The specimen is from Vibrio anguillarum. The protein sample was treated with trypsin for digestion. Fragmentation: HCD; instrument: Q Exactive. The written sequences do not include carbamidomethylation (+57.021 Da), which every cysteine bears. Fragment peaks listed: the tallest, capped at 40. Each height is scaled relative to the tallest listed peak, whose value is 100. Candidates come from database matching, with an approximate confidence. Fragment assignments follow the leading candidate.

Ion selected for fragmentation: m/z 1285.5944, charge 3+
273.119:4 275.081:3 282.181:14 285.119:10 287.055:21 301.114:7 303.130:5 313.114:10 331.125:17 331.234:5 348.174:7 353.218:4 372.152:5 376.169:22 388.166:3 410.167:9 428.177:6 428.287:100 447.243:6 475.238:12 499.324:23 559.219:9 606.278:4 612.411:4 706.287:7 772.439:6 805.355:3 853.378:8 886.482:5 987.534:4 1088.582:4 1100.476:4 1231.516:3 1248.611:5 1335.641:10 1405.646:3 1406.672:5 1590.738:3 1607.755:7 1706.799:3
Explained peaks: 331.23: y3, 428.29: y4, 499.32: y5, 612.41: y6, 772.44: y7, 886.48: y8, 987.53: y9, 1088.58: y10, 1248.61: y11, 1335.64: y12, 1406.67: y13, 1607.76: y15, 331.13: b3, 428.18: b4, 559.22: b5, 706.29: b6, 805.36: b7, 1590.74: y15-NH3, 313.11: b3-H2O, 410.17: b4-H2O, 303.13: a3, 273.12: internal-SNA, 275.08: internal-NC, 282.18: internal-LAP, 301.11: internal-GQD, 353.22: internal-APIA, 372.15: internal-AGQD, 376.17: internal-PMF, 388.17: internal-NCL, 475.24: internal-PMFV, 606.28: internal-PMFVM
First choice: [Carbamyl]-DATPMFVMGVNHASYAGQDIVSNASCTTNCLAPIAK 85%; anything else 15%
Modifications: carbamylation on the N-terminus | Theoretical neutral mass: 3853.7532 Da | Explained intensity: 83% | Cleavages seen: 17 of 35 | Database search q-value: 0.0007 | From protein: Glyceraldehyde-3-phosphate dehydrogenase (gapA, G9BXQ4) | Protein positions: 125-160 | Measured neutral mass: 3853.761 Da